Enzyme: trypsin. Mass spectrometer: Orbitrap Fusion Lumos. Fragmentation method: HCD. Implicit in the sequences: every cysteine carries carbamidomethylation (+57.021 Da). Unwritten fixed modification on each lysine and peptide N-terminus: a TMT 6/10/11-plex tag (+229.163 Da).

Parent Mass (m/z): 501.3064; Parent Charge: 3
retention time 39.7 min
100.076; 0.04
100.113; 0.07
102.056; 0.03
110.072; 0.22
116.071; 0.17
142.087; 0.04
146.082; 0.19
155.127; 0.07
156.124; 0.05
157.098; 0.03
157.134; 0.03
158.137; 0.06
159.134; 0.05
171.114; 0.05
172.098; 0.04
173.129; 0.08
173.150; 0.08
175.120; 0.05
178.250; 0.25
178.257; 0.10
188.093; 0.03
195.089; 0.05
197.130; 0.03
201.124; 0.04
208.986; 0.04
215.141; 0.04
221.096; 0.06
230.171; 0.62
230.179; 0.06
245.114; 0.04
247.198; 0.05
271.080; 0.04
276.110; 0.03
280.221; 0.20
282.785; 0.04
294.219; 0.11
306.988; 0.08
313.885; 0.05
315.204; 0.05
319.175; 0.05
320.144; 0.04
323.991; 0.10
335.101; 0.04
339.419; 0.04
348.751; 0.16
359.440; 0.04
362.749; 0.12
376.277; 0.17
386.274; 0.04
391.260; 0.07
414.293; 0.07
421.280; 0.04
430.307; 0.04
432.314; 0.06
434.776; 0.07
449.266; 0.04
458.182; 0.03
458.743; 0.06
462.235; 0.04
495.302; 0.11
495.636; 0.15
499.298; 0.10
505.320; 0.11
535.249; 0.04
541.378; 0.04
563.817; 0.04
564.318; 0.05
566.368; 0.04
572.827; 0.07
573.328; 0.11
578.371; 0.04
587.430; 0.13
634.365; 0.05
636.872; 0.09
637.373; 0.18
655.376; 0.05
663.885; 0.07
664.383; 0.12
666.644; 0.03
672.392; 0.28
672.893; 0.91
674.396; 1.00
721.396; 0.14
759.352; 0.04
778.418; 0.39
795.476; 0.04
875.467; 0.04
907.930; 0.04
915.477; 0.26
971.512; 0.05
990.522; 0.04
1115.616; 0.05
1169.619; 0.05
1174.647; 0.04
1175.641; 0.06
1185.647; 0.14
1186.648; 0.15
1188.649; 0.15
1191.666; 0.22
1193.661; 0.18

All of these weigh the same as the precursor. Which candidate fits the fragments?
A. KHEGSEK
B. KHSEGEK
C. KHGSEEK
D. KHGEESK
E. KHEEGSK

Answer C: KHGSEEK.

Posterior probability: 0.99
Marked peaks: {"376.277": "y1", "505.320": "y2", "634.365": "y3", "721.396": "y4", "778.418": "y5", "915.477": "y6", "587.430": "b1", "294.219": "b1++", "362.749": "b2++", "391.260": "b3++", "434.776": "b4++", "499.298": "b5++", "563.817": "b6++", "495.302": "parent-H2O+++", "102.056": "E immonium", "110.072": "H immonium", "230.171": "tag ion", "495.636": "parent-H2O+++ iso1", "564.318": "b6++ iso1"}